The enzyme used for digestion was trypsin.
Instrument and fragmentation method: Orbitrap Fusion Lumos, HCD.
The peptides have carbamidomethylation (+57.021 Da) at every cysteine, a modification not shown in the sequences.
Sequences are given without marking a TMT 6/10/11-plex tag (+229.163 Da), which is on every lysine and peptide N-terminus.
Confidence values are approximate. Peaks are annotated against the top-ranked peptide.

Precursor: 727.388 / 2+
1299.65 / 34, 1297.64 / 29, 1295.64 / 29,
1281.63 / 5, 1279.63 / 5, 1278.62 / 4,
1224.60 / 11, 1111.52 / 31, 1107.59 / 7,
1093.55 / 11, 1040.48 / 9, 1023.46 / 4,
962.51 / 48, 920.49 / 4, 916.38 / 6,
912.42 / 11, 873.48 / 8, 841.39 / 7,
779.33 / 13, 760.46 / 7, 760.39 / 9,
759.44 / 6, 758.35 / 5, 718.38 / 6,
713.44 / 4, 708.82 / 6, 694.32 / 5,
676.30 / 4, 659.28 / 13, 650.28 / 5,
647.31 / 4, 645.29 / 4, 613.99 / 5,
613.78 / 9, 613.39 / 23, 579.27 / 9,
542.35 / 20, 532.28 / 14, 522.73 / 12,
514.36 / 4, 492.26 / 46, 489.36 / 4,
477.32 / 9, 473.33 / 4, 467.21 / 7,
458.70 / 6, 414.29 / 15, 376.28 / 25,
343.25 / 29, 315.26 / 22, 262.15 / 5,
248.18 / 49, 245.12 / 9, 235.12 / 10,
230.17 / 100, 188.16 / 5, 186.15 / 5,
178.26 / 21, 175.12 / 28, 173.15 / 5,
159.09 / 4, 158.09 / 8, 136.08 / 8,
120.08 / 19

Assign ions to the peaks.
175.12 (y1+); 262.15 (y2+); 492.26 (y4+); 694.32 (y6+); 841.39 (y7+); 912.42 (y8+); 1040.48 (y9+); 1111.52 (y10+); 343.25 (b1+); 414.29 (b2+); 542.35 (b3+); 613.39 (b4+); 760.46 (b5+); 962.51 (b7+); 1093.55 (b8+); 158.09 (y1-NH3+); 245.12 (y2-NH3+); 1023.46 (y9-NH3+); 315.26 (a1+); 514.36 (a3+); 718.38 (prec-H2O++); 120.08 (immonium F); 230.17 (cleaved tag)

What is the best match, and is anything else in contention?
LAQAFSDMVSR
Probability correct: 99%
Competing matches: nothing close

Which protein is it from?
Transferrin receptor protein 1 (TFRC, Q07891), residues 426 to 436 (shared; other genes: 3).